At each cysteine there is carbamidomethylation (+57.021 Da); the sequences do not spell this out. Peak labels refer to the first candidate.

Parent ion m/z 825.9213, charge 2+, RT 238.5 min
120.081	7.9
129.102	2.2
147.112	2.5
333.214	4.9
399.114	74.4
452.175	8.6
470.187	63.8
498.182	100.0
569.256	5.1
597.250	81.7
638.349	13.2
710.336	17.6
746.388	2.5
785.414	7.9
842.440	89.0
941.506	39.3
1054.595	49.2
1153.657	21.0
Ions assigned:
ion	m/z
y1	147.11
y3	333.21
y6	638.35
y7	785.41
y8	842.44
y9	941.51
y10	1054.60
y11	1153.66
b4	399.11
b5	498.18
b6	597.25
b7	710.34
y1-H2O	129.10
a5	470.19
a6	569.26
imm(F)	120.08
Proposed peptide: (pyro)-QGDDVVLVGFGTFSVK
Chance of being right: 99%
Could also be: -
Modified residues: cyclisation to pyroglutamate on the N-terminus; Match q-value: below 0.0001; Protein match: DNA-binding protein HU-beta (hupB, Q88KI7); Species: Pseudomonas putida; Stretches of unproven order: Q1-D4, G11-F13, S14-V15

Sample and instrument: The analysed material came from Pseudomonas putida KT2440. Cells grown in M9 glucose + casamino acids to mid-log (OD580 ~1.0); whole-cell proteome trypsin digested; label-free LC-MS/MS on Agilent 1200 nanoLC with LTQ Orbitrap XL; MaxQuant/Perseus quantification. The sample: strain: PaW85 (KT2440 isogenic); material: whole cells; genotype: truA deletion; medium: M9 glucose + casamino acids; time: mid-log phase. The peptides come from proteins digested with trypsin. The spectra were recorded on LTQ Orbitrap XL.